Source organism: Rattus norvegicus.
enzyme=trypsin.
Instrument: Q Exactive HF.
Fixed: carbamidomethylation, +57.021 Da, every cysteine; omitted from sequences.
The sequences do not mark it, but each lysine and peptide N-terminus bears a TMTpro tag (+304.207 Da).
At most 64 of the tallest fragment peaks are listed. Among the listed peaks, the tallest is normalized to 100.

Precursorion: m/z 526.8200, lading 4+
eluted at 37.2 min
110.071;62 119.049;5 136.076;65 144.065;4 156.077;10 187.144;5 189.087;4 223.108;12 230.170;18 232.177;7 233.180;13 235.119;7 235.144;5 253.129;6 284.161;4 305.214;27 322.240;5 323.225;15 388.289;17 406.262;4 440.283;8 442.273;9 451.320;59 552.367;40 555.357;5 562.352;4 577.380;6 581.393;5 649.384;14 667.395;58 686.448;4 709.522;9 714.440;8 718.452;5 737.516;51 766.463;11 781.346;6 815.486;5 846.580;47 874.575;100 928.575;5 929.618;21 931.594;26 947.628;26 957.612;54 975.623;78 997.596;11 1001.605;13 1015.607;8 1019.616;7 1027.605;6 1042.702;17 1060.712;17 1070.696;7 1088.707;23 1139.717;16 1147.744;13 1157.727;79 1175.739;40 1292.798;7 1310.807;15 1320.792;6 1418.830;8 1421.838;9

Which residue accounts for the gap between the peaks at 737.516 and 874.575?
A gap of 137.059 fits histidine (H), residue mass 137.059.

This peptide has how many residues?
Residue count: 10.

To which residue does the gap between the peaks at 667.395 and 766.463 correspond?
The residue mass of valine (V) is 99.068, which matches the gap of 99.068.

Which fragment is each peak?
  110.071 H immonium
  136.076 Y immonium
  305.214 tag ion
  451.320 y1
  552.367 y2
  649.384 y3-H2O
  667.395 y3
  709.522 a1
  737.516 b1
  766.463 y4
  846.580 a2
  874.575 b2
  947.628 a3
  957.612 b3-H2O
  975.623 b3
  1060.712 a4
  1070.696 b4-H2O
  1088.707 b4
  1147.744 a5
  1157.727 b5-H2O
  1175.739 b5
  1320.792 b6-H2O

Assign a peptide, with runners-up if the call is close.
{"KHTLSYVDTK": "99%"}

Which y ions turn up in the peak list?
y1, y2, y3 and y4.

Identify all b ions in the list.
b1, b2, b3, b4 and b5.